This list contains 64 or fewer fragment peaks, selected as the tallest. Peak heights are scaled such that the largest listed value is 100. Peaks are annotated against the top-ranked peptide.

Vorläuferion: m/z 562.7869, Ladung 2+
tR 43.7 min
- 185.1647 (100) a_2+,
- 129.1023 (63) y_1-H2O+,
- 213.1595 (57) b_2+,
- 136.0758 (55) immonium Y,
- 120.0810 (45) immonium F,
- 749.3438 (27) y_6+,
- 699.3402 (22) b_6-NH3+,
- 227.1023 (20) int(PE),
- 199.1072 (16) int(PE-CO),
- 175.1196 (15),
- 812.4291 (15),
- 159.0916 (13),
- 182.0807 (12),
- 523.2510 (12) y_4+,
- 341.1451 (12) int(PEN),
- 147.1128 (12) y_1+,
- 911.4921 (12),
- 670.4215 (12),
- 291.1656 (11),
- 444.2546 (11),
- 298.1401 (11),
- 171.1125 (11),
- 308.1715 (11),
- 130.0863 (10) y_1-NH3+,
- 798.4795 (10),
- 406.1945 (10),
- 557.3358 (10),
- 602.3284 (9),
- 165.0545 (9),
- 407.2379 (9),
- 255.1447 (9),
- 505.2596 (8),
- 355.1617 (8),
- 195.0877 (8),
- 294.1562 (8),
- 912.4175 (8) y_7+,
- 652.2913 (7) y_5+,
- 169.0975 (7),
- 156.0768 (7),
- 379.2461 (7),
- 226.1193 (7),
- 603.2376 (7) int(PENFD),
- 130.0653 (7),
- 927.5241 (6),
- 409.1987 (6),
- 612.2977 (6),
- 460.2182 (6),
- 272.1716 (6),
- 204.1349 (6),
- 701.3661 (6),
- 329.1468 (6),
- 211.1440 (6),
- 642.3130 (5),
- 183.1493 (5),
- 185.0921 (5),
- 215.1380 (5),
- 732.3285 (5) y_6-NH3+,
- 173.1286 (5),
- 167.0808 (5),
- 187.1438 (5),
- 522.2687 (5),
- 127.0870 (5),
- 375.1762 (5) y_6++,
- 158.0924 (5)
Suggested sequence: VIYPENFDK
Estimated confidence: 98%
Not ruled out: none
Theoretical neutral mass: 1123.5550 Da
Error: +3.8 ppm
Cleavages seen: 5 of 8
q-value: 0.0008
Measured neutral mass: 1123.559 Da
Termini: one end was not made by the enzyme
Order not shown by the fragments: V1-I2, N6-D8

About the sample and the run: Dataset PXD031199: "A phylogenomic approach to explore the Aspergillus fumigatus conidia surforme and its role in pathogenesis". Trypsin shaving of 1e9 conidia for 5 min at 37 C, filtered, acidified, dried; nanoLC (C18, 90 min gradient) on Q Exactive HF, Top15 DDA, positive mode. Conditions of this sample: material: conidial surface peptides (trypsin shaving); medium: potato dextrose agar. Proteins were digested with trypsin. Note that the instrument was Q Exactive HF.